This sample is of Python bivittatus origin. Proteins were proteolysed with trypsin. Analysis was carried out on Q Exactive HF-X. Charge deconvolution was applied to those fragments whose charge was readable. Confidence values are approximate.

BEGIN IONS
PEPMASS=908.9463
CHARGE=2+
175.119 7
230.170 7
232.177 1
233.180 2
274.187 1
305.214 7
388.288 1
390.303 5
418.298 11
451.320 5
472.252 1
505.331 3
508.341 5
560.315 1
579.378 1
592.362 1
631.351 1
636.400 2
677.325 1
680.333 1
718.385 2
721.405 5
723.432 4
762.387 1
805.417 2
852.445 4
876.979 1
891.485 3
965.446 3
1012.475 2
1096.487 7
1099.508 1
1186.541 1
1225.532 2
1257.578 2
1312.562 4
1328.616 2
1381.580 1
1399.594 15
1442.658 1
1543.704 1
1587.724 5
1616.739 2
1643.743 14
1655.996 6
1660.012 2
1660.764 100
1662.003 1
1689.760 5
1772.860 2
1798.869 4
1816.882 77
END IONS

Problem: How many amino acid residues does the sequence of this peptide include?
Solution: Peptide length = 14 residues.

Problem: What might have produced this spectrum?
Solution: (+304.21)-LSSEMC(+57.02)SSAANTVR, 0.99

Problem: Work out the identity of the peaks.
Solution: y1 175.119 | y2 274.187 | y5 560.315 | y6 631.351 | y7 718.385 | y8 805.417 | y9 965.446 | y10 1096.487 | y11 1225.532 | y12 1312.562 | y13 1399.594 | b1 418.298 | b2 505.331 | b3 592.362 | b4 721.405 | b5 852.445 | b6 1012.475 | b7 1099.508 | b8 1186.541 | b9 1257.578 | b10 1328.616 | b11 1442.658 | b12 1543.704 | y4-NH3 472.252 | y13-H2O 1381.580 | a1 390.303 | precursor 1816.882 | whole tag 305.214

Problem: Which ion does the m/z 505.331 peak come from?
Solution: m/z 505.331 is labelled b2, which refers to the first 2 residues (LS), charge 1+.

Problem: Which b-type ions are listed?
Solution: b1, b2, b3, b4, b5, b6, b7, b8, b9, b10, b11 and b12.